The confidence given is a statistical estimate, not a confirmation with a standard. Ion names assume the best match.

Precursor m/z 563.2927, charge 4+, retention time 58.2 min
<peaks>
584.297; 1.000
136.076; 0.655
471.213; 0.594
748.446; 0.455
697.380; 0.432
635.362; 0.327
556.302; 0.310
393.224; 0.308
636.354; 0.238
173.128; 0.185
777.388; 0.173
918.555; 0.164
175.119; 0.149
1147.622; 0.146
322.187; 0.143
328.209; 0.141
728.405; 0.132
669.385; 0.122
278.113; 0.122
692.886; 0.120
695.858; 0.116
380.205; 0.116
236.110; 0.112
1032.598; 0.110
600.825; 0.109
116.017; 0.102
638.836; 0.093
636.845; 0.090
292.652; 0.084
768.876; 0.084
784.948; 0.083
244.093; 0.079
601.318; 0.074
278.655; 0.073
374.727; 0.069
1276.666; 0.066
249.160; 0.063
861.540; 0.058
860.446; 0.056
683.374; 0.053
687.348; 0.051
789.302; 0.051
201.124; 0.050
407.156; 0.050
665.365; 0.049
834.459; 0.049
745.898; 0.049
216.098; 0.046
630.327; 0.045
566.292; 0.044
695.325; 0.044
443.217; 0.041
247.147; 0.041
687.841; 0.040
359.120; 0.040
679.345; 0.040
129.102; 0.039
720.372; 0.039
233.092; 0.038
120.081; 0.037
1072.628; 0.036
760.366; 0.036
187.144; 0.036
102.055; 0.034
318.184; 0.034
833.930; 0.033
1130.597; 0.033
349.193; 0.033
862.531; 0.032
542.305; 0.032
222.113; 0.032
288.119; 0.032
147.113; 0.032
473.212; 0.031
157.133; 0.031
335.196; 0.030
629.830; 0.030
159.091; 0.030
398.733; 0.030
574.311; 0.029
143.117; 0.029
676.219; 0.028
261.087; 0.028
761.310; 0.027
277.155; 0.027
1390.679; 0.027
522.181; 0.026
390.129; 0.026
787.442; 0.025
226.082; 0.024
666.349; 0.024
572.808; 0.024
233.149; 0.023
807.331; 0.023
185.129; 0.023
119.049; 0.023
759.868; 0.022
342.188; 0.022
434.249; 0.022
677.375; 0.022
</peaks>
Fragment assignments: [(635.362, "y5"), (318.184, "y5^2"), (748.446, "y6"), (374.727, "y6^2"), (918.555, "y8"), (1032.598, "y9"), (1147.622, "y10"), (574.311, "y10^2"), (1276.666, "y11"), (638.836, "y11^2"), (695.858, "y12^2"), (777.388, "y13^2"), (833.930, "y14^2"), (471.213, "b4"), (236.110, "b4^2"), (584.297, "b5"), (292.652, "b5^2"), (697.380, "b6"), (349.193, "b6^2"), (860.446, "b7"), (1130.597, "y10-NH3"), (629.830, "y11-H2O^2"), (630.327, "y11-NH3^2"), (687.348, "y12-NH3^2"), (768.876, "y13-NH3^2"), (566.292, "b5-H2O"), (443.217, "a4"), (556.302, "a5"), (669.385, "a6"), (216.098, "internal NE-CO"), (226.082, "internal NE-H2O"), (244.093, "internal NE"), (249.160, "internal IY-CO"), (277.155, "internal IY"), (278.113, "internal YN"), (359.120, "internal NED"), (407.156, "internal YNE"), (522.181, "internal YNED"), (102.055, "Imm-E"), (120.081, "Imm-F"), (136.076, "Imm-Y")]
Sequences that fit:
#1 RGPC[Carbamidomethyl]IIYNEDNGIIKAFRN, secure
Share of listed intensity explained: 63% | From protein: Large ribosomal subunit protein uL4 (RPL4, P36578) | Protein positions: 205-223 | Observed mass: 2249.142 Da

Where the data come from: Sample: Homo sapiens. Recorded for this sample: extract: K-GG peptide immunoprecipitation; dose: 5 mg protein input. Fragmentation by HCD.